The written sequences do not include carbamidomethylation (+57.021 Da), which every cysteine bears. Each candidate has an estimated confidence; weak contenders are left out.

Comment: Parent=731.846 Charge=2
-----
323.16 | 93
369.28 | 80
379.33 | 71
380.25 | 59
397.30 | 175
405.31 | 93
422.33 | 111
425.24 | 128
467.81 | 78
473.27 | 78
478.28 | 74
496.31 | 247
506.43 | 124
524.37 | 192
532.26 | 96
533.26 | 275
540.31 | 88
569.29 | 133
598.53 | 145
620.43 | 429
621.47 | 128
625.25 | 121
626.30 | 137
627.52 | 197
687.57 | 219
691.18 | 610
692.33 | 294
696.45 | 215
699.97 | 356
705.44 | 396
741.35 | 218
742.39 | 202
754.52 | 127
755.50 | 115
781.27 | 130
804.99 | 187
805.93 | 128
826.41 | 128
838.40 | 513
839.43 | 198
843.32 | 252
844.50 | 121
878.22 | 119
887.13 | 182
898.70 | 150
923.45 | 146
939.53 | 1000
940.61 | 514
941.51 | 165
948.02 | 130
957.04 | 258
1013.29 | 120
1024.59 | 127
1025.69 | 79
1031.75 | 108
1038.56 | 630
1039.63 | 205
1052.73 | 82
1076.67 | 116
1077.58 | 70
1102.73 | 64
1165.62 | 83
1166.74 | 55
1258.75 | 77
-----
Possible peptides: {"GFGYVTFASAEDAK": "high"}
Molecular formula: C67H95N15O22
Calculated monoisotopic mass: 1461.6776 Da
Cleavages seen: 7 of 13
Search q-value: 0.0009
Fragment assignments: 533.26 y5, 620.43 y6 +S, 691.18 y7 +A, 838.40 y8 +F, 939.53 y9 +T, 1038.56 y10 +V, 1258.75 y12 +GY, 425.24 b4, 524.37 b5 +V, 625.25 b6 +T, 843.32 b8 +FA, 754.52 b7-H2O, 397.30 a4, 496.31 a5, 1102.73 a11, 621.47 y6 M+1, 692.33 y7 M+1, 839.43 y8 M+1, 844.50 b8 M+1, 940.61 y9 M+1, 1039.63 y10 M+1

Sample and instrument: Organism: Arabidopsis thaliana. Digestion enzyme: trypsin. Note that the instrument was LTQ Orbitrap Velos. Fragment tolerance: 0.5 m/z.